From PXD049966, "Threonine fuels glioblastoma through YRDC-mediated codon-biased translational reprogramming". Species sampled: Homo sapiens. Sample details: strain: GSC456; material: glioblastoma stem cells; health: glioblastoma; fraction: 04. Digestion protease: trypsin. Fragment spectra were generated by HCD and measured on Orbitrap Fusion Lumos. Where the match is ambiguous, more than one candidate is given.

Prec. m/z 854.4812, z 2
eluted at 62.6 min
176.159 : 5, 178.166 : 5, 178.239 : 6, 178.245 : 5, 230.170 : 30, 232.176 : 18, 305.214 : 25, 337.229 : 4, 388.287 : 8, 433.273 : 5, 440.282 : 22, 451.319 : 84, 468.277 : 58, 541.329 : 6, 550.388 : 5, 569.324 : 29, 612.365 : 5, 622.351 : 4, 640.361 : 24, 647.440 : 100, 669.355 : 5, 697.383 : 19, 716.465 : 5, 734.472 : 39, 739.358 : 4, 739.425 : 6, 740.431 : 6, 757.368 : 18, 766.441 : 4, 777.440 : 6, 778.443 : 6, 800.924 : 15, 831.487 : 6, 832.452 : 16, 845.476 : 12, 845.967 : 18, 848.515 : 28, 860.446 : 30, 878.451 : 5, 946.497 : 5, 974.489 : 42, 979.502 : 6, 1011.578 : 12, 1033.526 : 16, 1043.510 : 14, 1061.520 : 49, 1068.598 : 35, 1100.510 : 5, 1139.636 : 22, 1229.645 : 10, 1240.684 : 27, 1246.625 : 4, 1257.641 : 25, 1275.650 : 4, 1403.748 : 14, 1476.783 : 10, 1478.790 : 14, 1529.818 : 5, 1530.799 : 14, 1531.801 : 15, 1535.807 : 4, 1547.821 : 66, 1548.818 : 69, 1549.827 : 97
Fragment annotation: 451.32 [y1]; 550.39 [y2]; 647.44 [y3]; 734.47 [y4]; 848.52 [y5]; 1011.58 [y6]; 1068.60 [y7]; 1139.64 [y8]; 1240.68 [y9]; 468.28 [b1]; 569.32 [b2]; 640.36 [b3]; 697.38 [b4]; 860.45 [b5]; 974.49 [b6]; 1061.52 [b7]; 1257.64 [b9]; 716.47 [y4-H2O]; 831.49 [y5-NH3]; 622.35 [b3-H2O]; 1043.51 [b7-H2O]; 440.28 [a1]; 541.33 [a2]; 612.37 [a3]; 832.45 [a5]; 946.50 [a6]; 1033.53 [a7]; 1229.65 [a9]; 845.48 [prec-H2O^2]; 845.97 [prec-NH3^2]; 305.21 [whole tag]
Top hit: [TMTpro]-YTAGYNSPVK[TMTpro]
Estimated probability: 0.99
Modified residues: a TMTpro tag on the N-terminus and a TMTpro tag on K10; Formula: C66[13C]14H124N14[15N]4O22; Error: -0.6 ppm; Protein: Heme-binding protein 2 (HEBP2, Q9Y5Z4); Protein's organism: Homo sapiens